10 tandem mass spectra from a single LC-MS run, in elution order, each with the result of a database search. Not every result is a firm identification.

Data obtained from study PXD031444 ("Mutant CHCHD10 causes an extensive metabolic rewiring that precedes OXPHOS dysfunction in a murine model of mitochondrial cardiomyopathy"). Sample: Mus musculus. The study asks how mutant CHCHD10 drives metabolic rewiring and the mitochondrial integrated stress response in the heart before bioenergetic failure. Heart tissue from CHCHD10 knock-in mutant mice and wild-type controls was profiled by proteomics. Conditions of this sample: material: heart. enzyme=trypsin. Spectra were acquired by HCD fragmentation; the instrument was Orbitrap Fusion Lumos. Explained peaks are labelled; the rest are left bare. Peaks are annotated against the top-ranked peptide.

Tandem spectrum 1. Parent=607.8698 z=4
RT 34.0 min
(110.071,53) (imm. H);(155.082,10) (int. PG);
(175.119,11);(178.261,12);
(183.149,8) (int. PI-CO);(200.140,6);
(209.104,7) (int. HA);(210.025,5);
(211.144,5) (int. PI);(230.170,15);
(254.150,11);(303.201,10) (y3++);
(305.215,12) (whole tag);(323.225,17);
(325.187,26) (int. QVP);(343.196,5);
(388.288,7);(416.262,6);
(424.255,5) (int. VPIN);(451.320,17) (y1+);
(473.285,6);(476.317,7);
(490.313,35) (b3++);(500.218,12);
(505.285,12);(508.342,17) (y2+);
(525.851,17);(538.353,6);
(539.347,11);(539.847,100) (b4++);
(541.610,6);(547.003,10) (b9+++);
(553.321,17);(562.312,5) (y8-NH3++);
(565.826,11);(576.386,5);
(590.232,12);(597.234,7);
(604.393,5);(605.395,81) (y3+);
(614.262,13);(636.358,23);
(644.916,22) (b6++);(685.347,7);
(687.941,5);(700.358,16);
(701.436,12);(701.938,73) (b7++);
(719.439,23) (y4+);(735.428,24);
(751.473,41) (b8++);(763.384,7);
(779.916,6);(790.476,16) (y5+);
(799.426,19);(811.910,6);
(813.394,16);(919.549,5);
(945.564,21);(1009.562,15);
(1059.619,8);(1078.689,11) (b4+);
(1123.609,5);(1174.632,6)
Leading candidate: [+304.2071]-K[+304.2071]NQVPINVHANPGK[+304.2071] - high, 99%
Modified residues: a TMTpro tag on the N-terminus, a TMTpro tag on K1 and a TMTpro tag on K14; Calculated monoisotopic mass: 2427.4532 Da; Precursor mass error: -1.3 ppm; Precursor neutral mass: 2427.450 Da; Stretches of unproven order: K1-Q3, P5-I6

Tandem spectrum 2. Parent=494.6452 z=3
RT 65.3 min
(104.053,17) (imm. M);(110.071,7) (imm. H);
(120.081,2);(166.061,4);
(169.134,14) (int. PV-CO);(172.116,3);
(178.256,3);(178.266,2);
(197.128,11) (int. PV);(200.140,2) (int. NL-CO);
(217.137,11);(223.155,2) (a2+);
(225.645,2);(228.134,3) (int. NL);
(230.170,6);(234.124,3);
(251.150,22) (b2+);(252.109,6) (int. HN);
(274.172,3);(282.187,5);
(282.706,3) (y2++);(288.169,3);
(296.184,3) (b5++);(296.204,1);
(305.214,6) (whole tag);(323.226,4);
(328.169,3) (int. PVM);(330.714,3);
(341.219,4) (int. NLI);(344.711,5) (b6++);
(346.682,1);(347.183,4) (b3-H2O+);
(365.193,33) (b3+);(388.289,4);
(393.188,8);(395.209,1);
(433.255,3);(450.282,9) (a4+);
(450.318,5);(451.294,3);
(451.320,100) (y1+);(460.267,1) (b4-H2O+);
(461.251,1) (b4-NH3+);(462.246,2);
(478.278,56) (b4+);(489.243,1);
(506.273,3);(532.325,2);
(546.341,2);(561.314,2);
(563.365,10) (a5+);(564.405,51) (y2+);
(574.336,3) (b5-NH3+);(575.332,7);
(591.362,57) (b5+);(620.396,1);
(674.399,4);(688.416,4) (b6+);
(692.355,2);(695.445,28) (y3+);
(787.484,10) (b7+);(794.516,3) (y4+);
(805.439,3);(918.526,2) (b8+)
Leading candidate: IHNLIPVMLK[+304.2071] - high, 99%
Modified residues: a TMTpro tag on K10; Calculated monoisotopic mass: 1480.9124 Da; Precursor mass error: +0.9 ppm; Precursor neutral mass: 1480.914 Da; Stretches of unproven order: I1-H2

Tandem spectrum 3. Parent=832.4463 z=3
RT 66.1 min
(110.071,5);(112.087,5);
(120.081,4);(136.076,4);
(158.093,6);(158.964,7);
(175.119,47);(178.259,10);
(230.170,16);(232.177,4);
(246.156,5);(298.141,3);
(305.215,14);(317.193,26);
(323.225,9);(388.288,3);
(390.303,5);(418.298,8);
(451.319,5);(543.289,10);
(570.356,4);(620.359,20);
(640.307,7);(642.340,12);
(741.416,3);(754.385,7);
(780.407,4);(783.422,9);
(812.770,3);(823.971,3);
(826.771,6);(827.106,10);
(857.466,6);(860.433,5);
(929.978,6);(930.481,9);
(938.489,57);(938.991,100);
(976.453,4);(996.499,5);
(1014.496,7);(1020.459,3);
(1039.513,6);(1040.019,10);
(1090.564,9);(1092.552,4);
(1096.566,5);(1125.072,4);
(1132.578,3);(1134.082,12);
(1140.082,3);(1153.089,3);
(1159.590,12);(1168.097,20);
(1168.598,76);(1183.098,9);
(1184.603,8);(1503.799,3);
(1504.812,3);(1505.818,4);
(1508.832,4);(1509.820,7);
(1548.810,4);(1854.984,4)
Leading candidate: no confident match
Precursor neutral mass: 2494.317 Da

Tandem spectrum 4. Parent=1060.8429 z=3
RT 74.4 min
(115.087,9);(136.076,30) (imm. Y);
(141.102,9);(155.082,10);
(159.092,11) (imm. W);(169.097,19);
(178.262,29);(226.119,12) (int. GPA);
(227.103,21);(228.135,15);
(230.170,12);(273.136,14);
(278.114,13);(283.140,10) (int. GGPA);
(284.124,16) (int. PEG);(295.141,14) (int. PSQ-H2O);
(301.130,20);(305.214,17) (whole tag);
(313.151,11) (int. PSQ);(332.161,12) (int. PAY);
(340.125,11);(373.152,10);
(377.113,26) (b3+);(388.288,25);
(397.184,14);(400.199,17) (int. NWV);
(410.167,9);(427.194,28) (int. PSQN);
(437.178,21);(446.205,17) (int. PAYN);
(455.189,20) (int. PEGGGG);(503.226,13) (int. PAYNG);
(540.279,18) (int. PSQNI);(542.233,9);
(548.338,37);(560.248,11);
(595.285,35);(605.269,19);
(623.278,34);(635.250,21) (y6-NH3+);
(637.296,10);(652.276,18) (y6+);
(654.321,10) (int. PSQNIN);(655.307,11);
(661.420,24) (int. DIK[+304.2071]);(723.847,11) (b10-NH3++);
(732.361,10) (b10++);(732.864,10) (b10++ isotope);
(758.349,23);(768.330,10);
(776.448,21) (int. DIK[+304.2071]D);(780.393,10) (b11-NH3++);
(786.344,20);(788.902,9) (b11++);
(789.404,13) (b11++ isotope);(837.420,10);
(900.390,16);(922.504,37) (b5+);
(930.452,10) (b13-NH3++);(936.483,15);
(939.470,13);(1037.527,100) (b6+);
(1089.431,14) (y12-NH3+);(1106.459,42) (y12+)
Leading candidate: TC[+57.0215]DIK[+304.2071]DPSQNINWVVPEGGGGPAYNGM - fairly high, 90%
Modified residues: carbamidomethylation on C2 and a TMTpro tag on K5; Calculated monoisotopic mass: 3179.4977 Da; Precursor mass error: +2.9 ppm; Precursor neutral mass: 3179.507 Da; Stretches of unproven order: T1-D3, I4-K5, P7-N10, N12-V15, P16-G21, P22-M27

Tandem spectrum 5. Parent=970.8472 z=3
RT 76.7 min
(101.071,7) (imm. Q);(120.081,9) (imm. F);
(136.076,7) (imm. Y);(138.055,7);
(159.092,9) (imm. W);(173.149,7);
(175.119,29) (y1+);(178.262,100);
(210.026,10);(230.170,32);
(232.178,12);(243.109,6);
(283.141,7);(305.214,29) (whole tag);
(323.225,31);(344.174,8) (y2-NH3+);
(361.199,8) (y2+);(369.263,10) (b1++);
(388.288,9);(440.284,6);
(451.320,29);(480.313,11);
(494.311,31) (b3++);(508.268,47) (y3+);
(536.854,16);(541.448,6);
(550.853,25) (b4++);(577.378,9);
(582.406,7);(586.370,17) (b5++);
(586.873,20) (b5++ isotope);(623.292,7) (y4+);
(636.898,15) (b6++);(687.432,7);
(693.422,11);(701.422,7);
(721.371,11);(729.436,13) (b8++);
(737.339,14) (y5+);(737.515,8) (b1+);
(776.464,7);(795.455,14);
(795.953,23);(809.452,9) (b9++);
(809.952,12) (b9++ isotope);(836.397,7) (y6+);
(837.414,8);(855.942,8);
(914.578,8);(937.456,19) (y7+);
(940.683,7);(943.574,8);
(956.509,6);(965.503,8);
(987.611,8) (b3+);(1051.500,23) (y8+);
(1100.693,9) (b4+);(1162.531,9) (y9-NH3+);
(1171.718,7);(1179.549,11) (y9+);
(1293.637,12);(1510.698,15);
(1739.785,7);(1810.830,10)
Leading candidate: [+304.2071]-K[+304.2071]SYIATQGC[+57.0215]LQNTVNDFWR isolated at M+1 - low, 50%; [+304.2071]-K[+304.2071]SYIATQGC[+57.0215]LQ[+0.9840]NTVNDFWR - very low, 25%; another sequence or form - very low, 25%
A deamidated peptide is hard to tell from a heavier isotope of the unmodified one.
Precursor neutral mass: 2909.520 Da (M+1 peak)

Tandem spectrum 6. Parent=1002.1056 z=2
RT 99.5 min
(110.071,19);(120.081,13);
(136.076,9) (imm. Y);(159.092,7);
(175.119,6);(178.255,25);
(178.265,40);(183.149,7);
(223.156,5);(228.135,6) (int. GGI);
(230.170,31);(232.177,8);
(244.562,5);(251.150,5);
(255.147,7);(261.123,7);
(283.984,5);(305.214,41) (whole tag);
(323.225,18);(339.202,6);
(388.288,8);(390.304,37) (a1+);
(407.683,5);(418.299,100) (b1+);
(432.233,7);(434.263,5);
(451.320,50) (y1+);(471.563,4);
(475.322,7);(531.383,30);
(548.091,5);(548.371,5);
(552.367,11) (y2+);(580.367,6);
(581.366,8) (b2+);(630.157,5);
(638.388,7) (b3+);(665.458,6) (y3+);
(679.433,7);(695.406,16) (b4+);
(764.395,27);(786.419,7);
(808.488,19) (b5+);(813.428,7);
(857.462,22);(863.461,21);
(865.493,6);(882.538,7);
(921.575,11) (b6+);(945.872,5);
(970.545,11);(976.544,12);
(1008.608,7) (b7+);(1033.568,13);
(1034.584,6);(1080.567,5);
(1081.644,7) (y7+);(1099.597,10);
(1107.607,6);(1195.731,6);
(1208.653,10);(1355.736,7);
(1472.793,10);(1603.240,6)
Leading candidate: [+304.2071]-IYGGILSLSEITK[+304.2071] isolated at M+1 - high, 99%
Modified residues: a TMTpro tag on the N-terminus and a TMTpro tag on K13; Calculated monoisotopic mass: 2001.2007 Da; Precursor neutral mass: 2002.197 Da (M+1 peak); Stretches of unproven order: L8-E10

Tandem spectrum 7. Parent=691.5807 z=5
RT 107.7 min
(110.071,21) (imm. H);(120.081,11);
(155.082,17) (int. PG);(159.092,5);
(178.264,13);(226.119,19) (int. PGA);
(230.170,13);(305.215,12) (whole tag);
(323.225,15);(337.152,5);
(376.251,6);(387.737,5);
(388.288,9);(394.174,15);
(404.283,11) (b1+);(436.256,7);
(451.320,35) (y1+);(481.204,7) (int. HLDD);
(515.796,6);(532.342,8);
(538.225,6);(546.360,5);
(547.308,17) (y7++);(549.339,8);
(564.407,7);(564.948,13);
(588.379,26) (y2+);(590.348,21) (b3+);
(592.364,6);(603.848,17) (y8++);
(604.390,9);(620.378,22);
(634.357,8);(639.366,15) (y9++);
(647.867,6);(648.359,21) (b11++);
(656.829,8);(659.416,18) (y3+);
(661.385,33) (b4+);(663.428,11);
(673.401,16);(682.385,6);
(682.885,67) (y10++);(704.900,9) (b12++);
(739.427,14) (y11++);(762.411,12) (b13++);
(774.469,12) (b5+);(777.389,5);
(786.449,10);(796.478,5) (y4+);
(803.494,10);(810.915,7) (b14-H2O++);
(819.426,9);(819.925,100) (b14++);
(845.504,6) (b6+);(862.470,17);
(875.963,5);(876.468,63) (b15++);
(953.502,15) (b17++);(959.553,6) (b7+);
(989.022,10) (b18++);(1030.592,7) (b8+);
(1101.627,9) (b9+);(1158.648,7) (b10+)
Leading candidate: [+304.2071]-VADALANAAGHLDDLPGALSALSD[-18.0106]LHAHK[+304.2071] - low, 60%; [+304.2071]-VADALANAAGHLDDLPGALSALS[-18.0106]DLHAHK[+304.2071] - very low, 25%; another sequence or form - very low, 15%
The site of the modification is ambiguous.
Precursor neutral mass: 3452.867 Da

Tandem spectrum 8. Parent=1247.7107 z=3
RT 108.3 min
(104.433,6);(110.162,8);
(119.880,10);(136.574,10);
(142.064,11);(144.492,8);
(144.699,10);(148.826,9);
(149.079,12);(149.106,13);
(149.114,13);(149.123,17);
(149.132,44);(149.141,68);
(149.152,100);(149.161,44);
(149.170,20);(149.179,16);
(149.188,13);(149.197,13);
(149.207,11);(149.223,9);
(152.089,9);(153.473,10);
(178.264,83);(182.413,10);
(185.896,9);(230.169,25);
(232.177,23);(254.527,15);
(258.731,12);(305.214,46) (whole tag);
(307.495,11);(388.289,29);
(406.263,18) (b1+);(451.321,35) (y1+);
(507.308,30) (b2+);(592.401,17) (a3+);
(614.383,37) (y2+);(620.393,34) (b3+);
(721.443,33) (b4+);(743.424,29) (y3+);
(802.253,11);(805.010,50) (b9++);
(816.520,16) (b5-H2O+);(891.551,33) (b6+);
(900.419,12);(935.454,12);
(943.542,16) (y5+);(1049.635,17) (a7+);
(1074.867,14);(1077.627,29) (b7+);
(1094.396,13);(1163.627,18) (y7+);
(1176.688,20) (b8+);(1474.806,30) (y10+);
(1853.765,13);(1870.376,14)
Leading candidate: [+304.2071]-TTITIGWVK[+304.2071]PLFDGGAPITGYTVEYK[+304.2071] isolated at M+1 - high, 99%
Modified residues: a TMTpro tag on the N-terminus, a TMTpro tag on K9 and a TMTpro tag on K26; Calculated monoisotopic mass: 3739.1058 Da; Precursor neutral mass: 3740.110 Da (M+1 peak); Stretches of unproven order: I5-G6, P10-A16, P17-T19, G20-Y21, T22-V23

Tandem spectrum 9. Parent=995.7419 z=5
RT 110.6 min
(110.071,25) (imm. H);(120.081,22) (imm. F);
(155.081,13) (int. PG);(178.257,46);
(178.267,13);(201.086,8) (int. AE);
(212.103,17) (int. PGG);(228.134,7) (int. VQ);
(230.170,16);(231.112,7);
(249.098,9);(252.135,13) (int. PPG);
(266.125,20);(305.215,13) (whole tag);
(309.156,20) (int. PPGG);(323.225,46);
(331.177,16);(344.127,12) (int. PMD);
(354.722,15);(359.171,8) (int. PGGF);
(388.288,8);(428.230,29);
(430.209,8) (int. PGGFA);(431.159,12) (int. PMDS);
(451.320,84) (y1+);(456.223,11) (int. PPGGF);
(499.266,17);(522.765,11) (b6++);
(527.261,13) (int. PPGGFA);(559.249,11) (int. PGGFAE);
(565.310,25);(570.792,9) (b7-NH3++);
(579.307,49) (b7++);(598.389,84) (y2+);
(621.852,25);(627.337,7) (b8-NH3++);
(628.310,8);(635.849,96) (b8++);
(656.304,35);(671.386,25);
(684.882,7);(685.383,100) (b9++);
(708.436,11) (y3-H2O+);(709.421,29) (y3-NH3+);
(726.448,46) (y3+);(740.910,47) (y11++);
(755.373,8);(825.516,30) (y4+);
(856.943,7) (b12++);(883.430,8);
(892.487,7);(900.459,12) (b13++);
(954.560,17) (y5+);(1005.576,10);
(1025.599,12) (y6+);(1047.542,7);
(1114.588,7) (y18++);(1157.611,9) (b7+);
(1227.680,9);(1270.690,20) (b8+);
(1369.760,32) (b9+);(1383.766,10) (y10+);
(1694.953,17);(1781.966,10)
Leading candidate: [+304.2071]-HQQQSMLLVPMDSPGITVIRPLSVFGLEDPPGGFAEVQFK[+304.2071] isolated at M+1 - fairly high, 90%
Modified residues: a TMTpro tag on the N-terminus and a TMTpro tag on K40; Calculated monoisotopic mass: 4972.6480 Da; Precursor neutral mass: 4973.673 Da (M+1 peak); Stretches of unproven order: H1-M6, P10-D12, P14-L22, S23-D29, P31-F34

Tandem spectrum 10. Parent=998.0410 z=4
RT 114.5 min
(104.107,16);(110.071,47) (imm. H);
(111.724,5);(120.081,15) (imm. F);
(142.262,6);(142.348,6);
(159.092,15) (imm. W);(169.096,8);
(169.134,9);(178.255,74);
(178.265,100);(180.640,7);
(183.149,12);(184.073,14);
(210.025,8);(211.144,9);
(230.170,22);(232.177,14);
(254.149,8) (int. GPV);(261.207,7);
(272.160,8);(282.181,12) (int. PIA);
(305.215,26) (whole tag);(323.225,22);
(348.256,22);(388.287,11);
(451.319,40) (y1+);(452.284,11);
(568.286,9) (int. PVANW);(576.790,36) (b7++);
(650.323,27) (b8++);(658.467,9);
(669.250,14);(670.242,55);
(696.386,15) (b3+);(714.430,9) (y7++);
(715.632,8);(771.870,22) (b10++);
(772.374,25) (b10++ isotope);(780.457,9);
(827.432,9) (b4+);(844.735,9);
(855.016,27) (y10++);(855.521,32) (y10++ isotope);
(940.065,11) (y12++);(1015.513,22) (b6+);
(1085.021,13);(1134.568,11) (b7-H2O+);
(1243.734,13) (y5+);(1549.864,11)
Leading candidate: [+304.2071]-DYLMSTHFWGPVANWGLPIAAINDMK[+304.2071]K[+304.2071] isolated at M+1 - low, 55%; [+304.2071]-DYLMSTHFWGPVAN[+0.9840]WGLPIAAINDMK[+304.2071]K[+304.2071] - very low, 30%
A deamidated peptide is hard to tell from a heavier isotope of the unmodified one.
Precursor neutral mass: 3988.135 Da (M+1 peak)